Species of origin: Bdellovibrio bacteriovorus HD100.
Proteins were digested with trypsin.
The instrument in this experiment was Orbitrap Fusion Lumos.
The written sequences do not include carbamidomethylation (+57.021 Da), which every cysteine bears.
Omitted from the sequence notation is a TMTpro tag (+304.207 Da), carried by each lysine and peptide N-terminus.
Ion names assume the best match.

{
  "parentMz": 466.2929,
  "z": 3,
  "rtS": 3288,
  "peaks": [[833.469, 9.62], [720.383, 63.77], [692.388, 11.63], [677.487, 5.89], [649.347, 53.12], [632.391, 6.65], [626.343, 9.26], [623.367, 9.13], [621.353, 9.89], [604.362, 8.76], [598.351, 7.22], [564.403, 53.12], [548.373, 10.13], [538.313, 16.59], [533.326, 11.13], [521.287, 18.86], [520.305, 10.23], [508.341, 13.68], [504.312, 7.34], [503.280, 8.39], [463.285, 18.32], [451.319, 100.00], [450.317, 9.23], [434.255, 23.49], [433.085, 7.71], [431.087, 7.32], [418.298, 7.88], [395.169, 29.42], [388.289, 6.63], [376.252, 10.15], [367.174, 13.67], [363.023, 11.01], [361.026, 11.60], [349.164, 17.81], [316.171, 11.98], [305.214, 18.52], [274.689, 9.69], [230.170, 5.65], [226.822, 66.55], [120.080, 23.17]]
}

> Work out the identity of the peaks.
305.21: tag ion | 434.26: b1 | 451.32: y1 | 503.28: b2-H2O | 521.29: b2 | 564.40: y2 | 621.35: a3 | 649.35: b3 | 677.49: y3 | 692.39: a4 | 720.38: b4 | 833.47: b5

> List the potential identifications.
- ESQALLK (prob. 99%)

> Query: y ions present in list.
y1, y2 and y3.

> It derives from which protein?
S-adenosylmethionine-dependent methyltransferase domain-containing protein (Bd3615, Q6MHD5), residues 110 to 116.

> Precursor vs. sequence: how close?
Error in ppm: -1.0 (calculated m/z 466.2934).

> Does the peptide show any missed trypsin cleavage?
Zero.